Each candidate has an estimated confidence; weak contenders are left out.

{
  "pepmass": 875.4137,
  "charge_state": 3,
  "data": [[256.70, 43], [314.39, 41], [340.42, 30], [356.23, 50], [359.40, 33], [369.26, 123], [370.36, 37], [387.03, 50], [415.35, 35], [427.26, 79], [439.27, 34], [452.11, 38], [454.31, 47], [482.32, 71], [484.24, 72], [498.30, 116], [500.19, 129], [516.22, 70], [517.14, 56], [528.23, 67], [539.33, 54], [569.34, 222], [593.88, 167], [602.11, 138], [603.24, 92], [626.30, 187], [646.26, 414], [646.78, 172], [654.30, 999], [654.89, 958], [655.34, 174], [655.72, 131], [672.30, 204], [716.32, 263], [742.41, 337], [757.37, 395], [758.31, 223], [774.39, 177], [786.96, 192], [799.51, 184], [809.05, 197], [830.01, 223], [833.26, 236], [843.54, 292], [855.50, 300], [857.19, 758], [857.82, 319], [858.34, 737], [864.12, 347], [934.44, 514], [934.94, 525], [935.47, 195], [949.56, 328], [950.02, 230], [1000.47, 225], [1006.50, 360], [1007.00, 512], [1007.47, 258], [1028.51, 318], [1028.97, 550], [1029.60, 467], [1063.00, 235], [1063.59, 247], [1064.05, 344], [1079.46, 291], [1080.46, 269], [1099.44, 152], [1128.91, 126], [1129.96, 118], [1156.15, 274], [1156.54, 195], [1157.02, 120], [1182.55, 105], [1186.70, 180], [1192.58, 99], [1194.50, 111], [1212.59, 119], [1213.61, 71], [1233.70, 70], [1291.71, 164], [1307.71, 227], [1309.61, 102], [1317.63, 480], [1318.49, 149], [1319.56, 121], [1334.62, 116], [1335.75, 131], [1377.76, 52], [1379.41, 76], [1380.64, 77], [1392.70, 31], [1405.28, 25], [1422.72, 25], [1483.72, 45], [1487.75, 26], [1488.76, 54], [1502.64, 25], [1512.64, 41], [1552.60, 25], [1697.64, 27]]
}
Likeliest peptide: AAAAAAAAGMPGQFMPPM(+15.99)FYGVMPPR
P(correct): 60%
Also possible: AAAAAAAAGMPGQFM(+15.99)PPMFYGVMPPR, probability 15%; AAAAAAAAGMPGQFMPPMFYGVM(+15.99)PPR, probability 5%; anything else, probability 20%
These differ only in where the modification sits.
Peaks accounted for under the best match: 369.26 y3, 500.19 y4, 1307.71 y11, 654.30 y11++, 857.19 y14++, 934.44 y16++, 1028.51 y18++, 1064.05 y19++, 1099.44 y20++, 356.23 b5, 427.26 b6, 498.30 b7, 569.34 b8, 626.30 b9, 757.37 b10, 1186.70 b14, 593.88 b14++, 1317.63 b15, 830.01 b18++, 1063.00 b22++, 1128.91 b23++, 482.32 y4-H2O, 1192.58 y10-H2O, 370.36 y3 isotope, 758.31 b10 isotope, 1318.49 b15 isotope

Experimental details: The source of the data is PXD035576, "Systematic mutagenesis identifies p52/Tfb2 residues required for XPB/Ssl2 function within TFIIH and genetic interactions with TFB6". Organism of origin: Saccharomyces cerevisiae. Conditions of this sample: material: Rad3-protein A immunoprecipitate (TFIIH) from whole-cell extract; medium: CSM minus leucine; extract: IgG pull-down, TEV elution, trypsin digest. The digesting enzyme was trypsin. The experiment used Orbitrap Eclipse as its mass spectrometer. Fragments were measured at unit resolution, so match them within 0.5 m/z.